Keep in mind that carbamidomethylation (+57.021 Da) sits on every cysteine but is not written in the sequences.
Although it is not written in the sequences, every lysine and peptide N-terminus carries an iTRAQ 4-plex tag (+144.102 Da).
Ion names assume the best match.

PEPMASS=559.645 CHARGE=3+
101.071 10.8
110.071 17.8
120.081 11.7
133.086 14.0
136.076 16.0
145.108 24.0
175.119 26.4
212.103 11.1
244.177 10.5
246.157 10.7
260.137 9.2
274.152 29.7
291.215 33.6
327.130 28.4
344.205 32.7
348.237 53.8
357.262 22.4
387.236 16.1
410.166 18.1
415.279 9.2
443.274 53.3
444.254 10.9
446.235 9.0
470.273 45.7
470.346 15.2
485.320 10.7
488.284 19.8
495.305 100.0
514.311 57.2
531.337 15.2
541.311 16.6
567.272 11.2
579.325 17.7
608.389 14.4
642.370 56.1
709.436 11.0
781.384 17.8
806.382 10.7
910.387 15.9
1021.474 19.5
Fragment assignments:
291.215: y1
348.237: y2
495.305: y3
608.389: y4
709.436: y5
344.205: b2
443.274: b3
514.311: b4
642.370: b5
415.279: a3
212.103: internal-PGG
327.130: internal-PGGD
101.071: imm Q
120.081: imm F
145.108: cleaved tag
Likeliest peptide: AQVAQPGGDTIFGK
Est. probability: 0.99
Monoisotopic mass: 1675.9137 Da | Share of listed intensity explained: 54% | Bonds covered: 9 of 13 | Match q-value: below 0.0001 | Species: Mus musculus | Stretches of unproven order: A1-Q2, P6-D9

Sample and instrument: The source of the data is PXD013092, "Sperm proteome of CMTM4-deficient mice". In terms of species, the sample is from Mus musculus. Sample conditions: material: sperm; itraq mix: Cmtm4 knockout and wild type. The protease used was trypsin. The data come from Q Exactive.